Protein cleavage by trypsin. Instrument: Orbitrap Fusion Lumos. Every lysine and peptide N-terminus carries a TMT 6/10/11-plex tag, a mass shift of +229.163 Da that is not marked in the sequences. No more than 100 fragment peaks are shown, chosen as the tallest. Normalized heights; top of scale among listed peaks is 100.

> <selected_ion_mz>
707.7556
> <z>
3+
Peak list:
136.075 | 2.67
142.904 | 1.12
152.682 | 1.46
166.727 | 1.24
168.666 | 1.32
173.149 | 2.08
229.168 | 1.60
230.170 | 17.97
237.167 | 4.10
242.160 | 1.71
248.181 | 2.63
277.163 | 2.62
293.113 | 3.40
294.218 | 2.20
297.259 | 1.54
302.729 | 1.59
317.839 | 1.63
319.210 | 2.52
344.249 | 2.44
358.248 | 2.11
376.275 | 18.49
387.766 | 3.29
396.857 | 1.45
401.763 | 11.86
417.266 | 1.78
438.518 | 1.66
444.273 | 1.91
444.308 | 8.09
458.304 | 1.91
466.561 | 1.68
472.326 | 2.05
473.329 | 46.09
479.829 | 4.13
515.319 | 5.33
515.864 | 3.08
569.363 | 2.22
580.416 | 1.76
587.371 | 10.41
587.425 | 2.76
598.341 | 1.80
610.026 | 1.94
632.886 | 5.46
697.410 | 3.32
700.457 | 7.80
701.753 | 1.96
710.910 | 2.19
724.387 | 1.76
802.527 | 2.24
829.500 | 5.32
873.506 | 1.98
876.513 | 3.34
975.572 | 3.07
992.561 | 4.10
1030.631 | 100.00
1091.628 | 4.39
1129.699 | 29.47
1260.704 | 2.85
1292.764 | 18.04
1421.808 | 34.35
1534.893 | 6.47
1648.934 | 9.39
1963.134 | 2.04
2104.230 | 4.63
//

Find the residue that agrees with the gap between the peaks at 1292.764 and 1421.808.
The separation is 129.044, consistent with glutamate (E) at residue mass 129.043.

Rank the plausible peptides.
KQSLDVYELNPK
Assignment confidence: 0.99

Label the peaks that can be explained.
b5+ (1030.631), y2+ (473.329), b8+ (1421.808), b6+ (1129.699), y1+ (376.275), b7+ (1292.764), intact tag (230.170), b3++ (401.763), y3+ (587.371), b10+ (1648.934), y4+ (700.457), b9+ (1534.893), y5+ (829.500), y7+ (1091.628), y6+ (992.561), y2++ (237.167), int YE (293.113), b1+ (587.425), Y immonium (136.075), b3+ (802.527), y3-H2O+ (569.363), b1++ (294.218), b2++ (358.248), b11++ (873.506), precursor-H2O+++ (701.753), b4++ (458.304)

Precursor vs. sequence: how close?
We calculate m/z 707.7556, so the error is 0.0 ppm.

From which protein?
Acid ceramidase (ASAH1, A0A8C0NVC1), residues 299 to 310.

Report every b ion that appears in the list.
b1, b2, b3, b4, b5, b6, b7, b8, b9, b10 and b11.

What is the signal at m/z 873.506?
m/z 873.506 is assigned as b11++, that is, the first 11 residues (KQSLDVYELNP), charge 2+.